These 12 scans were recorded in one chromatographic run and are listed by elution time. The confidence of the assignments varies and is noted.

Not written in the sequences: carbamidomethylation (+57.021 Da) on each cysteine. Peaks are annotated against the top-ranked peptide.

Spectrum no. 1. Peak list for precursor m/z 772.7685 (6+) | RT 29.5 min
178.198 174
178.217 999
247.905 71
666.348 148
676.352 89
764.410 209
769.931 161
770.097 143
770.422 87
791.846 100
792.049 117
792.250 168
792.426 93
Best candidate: none found
Measured neutral mass: 4630.567 Da

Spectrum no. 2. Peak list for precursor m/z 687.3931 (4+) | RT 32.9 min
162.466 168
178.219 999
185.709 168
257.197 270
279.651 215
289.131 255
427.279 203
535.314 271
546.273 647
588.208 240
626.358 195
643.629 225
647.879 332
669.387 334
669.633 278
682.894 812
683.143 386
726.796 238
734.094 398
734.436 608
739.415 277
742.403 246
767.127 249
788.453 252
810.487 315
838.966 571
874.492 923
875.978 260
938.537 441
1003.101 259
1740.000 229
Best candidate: none found
Measured neutral mass: 2745.543 Da

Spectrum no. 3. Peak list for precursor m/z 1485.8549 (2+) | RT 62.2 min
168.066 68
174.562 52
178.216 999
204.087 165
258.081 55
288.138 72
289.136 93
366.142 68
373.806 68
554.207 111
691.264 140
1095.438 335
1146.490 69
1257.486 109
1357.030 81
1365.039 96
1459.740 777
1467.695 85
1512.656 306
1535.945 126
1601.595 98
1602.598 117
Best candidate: no confident match
Measured neutral mass: 2969.695 Da

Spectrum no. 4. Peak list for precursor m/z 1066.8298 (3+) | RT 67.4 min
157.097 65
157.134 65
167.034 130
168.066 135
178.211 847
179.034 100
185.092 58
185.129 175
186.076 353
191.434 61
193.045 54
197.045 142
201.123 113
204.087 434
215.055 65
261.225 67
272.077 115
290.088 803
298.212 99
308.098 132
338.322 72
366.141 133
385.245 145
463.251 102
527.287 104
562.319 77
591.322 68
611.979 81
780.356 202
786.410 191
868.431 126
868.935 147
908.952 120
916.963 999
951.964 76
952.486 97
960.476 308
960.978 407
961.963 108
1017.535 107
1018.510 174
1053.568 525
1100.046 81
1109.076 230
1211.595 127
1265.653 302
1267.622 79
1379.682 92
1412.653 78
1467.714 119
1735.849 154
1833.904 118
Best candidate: no peptide assigned
Measured neutral mass: 3197.468 Da

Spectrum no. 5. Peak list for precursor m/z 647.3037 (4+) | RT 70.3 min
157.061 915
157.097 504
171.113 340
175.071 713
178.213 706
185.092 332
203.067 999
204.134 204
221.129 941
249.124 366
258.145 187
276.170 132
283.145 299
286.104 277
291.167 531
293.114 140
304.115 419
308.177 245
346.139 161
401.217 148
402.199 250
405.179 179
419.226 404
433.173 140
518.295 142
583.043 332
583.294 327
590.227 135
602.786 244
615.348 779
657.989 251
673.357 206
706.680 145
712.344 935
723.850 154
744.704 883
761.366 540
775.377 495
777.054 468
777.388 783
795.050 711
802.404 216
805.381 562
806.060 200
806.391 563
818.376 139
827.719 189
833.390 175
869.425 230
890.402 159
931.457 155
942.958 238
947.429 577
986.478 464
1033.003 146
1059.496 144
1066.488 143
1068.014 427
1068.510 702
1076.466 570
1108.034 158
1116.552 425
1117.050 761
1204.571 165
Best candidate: not identified
Measured neutral mass: 2585.186 Da
Several fragments fit a peptide of similar m/z: SDTFYSFKYEIKEGDCPVQSGK (4+), giving b2 203.067, y2 204.134, y3 291.167, b3 304.115, y4 419.226, y5 518.295, y6 615.348, y7 775.377, y8 890.402, y9 947.429, y10 1076.466

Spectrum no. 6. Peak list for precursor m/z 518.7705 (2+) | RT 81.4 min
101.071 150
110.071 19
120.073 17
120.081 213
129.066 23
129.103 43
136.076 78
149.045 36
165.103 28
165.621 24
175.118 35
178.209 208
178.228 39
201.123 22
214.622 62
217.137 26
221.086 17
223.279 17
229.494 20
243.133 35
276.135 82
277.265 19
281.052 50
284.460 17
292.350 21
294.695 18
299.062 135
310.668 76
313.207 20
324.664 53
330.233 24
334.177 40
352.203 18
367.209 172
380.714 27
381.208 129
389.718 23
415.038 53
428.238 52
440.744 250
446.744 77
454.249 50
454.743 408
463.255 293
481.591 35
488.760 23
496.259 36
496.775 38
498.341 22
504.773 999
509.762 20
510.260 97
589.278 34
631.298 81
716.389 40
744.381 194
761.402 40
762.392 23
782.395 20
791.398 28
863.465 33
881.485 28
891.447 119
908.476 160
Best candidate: none found
Measured neutral mass: 1035.526 Da

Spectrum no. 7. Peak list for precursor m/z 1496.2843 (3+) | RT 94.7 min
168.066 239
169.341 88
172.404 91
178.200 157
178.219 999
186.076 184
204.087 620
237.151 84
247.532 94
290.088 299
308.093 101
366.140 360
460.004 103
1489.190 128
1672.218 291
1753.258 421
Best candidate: unidentified
Measured neutral mass: 4485.831 Da

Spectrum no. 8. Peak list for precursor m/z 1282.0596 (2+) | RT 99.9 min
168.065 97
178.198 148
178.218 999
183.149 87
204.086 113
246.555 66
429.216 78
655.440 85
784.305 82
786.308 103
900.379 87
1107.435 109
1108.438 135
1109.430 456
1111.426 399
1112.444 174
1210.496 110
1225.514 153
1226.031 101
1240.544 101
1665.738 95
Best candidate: unidentified
Measured neutral mass: 2562.105 Da

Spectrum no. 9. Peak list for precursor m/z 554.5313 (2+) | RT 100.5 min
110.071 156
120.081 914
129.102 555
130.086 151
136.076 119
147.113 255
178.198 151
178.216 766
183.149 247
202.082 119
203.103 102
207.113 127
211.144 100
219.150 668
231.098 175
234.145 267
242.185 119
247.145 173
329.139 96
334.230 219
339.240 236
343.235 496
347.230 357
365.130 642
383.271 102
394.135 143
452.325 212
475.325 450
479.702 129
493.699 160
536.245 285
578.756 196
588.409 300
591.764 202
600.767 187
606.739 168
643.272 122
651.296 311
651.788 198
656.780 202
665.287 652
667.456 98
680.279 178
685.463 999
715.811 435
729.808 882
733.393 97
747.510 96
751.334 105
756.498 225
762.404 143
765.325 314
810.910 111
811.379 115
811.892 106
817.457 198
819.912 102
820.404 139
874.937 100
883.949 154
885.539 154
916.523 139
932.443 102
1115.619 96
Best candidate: no reliable match
Measured neutral mass: 1107.048 Da

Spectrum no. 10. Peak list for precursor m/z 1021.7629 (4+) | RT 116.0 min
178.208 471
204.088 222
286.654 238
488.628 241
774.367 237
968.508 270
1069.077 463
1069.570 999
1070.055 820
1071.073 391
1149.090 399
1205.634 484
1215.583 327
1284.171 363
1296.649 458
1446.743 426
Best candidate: no reliable match
Measured neutral mass: 4083.022 Da

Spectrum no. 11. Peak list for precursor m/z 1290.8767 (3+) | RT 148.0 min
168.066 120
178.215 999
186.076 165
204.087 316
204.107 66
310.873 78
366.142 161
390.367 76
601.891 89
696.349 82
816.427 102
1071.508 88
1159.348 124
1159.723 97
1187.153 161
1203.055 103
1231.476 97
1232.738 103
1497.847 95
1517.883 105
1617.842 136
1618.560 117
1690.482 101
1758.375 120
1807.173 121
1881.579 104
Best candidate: unknown
Measured neutral mass: 3869.608 Da

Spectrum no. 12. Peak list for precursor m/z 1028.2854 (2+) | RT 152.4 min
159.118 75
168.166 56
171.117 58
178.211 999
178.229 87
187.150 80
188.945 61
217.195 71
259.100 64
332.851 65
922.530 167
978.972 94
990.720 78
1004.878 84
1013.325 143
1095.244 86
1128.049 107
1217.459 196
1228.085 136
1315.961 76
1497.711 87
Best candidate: no reliable match
Measured neutral mass: 2054.556 Da

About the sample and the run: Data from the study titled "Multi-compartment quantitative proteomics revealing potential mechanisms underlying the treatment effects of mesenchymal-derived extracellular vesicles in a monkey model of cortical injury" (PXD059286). Sample source (organism): Macaca mulatta. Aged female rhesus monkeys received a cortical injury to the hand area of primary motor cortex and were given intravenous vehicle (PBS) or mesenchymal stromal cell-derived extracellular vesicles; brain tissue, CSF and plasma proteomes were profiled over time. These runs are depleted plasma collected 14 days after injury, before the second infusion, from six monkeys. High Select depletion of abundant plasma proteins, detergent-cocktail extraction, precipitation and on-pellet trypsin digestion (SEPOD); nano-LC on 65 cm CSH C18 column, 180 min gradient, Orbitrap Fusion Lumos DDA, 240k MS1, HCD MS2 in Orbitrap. Proteolytic enzyme: trypsin. The fragmentation method was HCD, and the measurements were made on Orbitrap Fusion Lumos.